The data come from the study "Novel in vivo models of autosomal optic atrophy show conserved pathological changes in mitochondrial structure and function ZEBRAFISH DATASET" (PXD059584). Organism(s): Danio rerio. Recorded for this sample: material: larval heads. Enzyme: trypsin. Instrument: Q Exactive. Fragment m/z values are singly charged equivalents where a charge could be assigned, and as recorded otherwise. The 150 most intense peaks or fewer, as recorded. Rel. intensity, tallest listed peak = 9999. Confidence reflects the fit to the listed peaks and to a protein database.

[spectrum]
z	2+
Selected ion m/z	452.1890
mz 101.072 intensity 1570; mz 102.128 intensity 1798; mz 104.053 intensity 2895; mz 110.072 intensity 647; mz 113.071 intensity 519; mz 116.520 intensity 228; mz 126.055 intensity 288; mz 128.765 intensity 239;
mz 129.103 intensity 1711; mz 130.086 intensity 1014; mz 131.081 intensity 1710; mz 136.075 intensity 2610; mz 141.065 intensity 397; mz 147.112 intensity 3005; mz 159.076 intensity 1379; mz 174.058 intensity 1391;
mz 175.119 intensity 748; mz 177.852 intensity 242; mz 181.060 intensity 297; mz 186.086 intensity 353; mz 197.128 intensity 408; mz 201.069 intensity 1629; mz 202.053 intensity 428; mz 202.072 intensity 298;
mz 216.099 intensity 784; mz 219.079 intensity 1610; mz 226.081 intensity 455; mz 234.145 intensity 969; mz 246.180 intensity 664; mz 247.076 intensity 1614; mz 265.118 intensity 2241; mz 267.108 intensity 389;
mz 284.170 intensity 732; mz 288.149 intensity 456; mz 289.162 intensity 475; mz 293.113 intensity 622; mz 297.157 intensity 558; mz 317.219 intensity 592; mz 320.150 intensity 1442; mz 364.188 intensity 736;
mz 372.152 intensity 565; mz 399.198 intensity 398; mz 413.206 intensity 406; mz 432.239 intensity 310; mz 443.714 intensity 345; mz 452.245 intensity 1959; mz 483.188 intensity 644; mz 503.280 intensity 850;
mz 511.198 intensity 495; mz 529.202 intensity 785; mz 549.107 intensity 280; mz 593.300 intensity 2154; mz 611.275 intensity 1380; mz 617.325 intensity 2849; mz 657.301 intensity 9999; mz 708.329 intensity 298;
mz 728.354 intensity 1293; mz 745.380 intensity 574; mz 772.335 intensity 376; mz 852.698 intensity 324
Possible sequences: {"MDPM[+15.9949]EHK": "high, 90%"}
Chemical formula: C36H58N10O13S2
Explained intensity: 43%
Backbone bonds with an ion: 5 of 6
Organism: Danio rerio
Observed mass: 902.363 Da
Ions assigned: y1+ 147.112, y2+ 284.170, y3+ 413.206, y5+ 657.301, y6+ 772.335, b2+ 247.076, y1-H2O+ 129.103, y1-NH3+ 130.086, y5-CH4SO+ 593.300, y5-H2O++ 320.150, y6-CH4SO+ 708.329, a2+ 219.079, internal PM[+15.9949]EH 511.198, M immonium 104.053, H immonium 110.072